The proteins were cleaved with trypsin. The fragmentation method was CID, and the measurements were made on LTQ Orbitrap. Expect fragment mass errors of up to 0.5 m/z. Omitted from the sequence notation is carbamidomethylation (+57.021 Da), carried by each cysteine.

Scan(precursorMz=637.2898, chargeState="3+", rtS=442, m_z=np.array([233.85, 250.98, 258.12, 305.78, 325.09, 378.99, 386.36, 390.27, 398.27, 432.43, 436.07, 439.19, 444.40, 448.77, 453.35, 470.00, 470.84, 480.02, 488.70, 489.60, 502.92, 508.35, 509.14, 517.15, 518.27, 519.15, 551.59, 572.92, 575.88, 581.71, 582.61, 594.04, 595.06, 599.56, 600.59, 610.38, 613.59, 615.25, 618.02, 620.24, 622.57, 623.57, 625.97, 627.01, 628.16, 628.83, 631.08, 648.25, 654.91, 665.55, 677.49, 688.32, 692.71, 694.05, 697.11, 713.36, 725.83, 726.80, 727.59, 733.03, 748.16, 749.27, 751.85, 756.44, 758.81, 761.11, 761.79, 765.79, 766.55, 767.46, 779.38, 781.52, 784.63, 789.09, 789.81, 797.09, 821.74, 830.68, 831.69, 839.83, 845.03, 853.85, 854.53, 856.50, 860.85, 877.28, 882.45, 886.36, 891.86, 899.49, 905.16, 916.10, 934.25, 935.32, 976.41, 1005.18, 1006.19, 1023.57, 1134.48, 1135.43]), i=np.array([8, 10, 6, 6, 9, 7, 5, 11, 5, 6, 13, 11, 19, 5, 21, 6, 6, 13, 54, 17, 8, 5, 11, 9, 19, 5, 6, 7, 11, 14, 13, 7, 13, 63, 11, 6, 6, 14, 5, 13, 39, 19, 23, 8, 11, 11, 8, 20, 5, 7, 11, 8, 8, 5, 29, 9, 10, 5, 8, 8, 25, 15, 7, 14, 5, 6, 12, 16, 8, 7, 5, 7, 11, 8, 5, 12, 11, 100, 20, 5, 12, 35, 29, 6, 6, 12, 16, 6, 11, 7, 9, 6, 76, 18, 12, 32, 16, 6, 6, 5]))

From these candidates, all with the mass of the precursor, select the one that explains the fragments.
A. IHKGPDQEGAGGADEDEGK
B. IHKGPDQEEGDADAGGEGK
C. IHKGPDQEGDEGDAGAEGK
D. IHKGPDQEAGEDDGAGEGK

Best fit: D
Matched b and y ions per candidate: 19 for A, 19 for B, 15 for C and 27 for D.

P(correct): 99%
Peak labels: y6 = 518.27; y8 = 748.16; y9 = 877.28; y9++ = 439.19; y10 = 934.25; y11 = 1005.18; y17++ = 830.68; y18+++ = 599.56; b2 = 250.98; b4 = 436.07; b6 = 648.25; b8++ = 453.35; b9 = 976.41; b9++ = 488.70; b10++ = 517.15; b11++ = 581.71; b17++ = 853.85; b18++ = 882.45; a6 = 620.24; y6 isotope = 519.15; y8 isotope = 749.27; y10 isotope = 935.32; y11 isotope = 1006.19